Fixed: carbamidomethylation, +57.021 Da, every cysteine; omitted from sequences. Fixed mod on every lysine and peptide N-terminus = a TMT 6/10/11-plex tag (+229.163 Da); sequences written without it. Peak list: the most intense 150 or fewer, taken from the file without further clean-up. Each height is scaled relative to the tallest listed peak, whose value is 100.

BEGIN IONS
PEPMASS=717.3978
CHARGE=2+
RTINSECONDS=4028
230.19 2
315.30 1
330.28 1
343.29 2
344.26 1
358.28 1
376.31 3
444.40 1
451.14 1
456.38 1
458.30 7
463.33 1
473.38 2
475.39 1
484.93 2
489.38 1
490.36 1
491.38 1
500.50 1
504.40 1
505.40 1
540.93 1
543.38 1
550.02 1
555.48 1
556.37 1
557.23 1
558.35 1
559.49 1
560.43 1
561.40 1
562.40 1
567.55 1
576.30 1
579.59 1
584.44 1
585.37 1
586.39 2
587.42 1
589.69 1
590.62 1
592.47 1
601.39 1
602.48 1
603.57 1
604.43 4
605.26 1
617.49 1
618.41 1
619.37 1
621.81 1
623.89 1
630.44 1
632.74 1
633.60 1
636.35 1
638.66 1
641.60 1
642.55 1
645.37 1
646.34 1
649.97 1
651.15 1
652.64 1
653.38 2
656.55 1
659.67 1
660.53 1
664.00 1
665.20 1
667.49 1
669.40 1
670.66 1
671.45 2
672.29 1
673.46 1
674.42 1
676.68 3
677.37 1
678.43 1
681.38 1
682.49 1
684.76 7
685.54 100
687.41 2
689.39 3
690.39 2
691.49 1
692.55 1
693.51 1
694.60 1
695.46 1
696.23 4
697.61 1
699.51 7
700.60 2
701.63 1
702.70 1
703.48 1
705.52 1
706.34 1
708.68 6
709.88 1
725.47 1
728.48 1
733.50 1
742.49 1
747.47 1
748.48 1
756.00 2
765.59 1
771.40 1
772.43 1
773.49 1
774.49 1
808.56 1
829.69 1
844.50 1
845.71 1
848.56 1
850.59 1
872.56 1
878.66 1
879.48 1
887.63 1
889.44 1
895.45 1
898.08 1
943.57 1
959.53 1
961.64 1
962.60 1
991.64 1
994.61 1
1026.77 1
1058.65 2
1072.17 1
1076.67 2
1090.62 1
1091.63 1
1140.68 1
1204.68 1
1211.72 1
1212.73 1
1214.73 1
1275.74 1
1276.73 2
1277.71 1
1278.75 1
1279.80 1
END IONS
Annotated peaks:
ion	m/z
y1+ +K	376.31
y2-NH3+	458.30
Peptide call: NFAM(ox)SYVK, very likely, 90%
PTMs: oxidation on M4 | Elemental formula: C60[13C]8H106N12[15N]2O17S | Precursor mass error: +1.4 ppm | Share of listed intensity explained: 4% | Backbone bonds with an ion: 1 of 7 | Source protein: Dedicator of cytokinesis protein 2 (DOCK2, Q92608) | Protein positions: 526-533 | Measured neutral mass: 1432.781 Da | Order not shown by the fragments: N1-V7

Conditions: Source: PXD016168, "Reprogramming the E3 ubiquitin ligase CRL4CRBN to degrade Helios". This sample is of Homo sapiens origin. Sample conditions: run type: fraction series; strain: Jurkat; material: cells; health: T-cell acute lymphoblastic leukemia cell line; time: 4 hours; tmt channels: vehicle (DMSO) x3, ALV1 1 µM, ALV2 1 µM; fraction: 15. The peptides come from proteins digested with trypsin. Spectra from Orbitrap Fusion Lumos, fragmentation method CID. Fragments were measured at unit resolution, so match them within 0.5 m/z.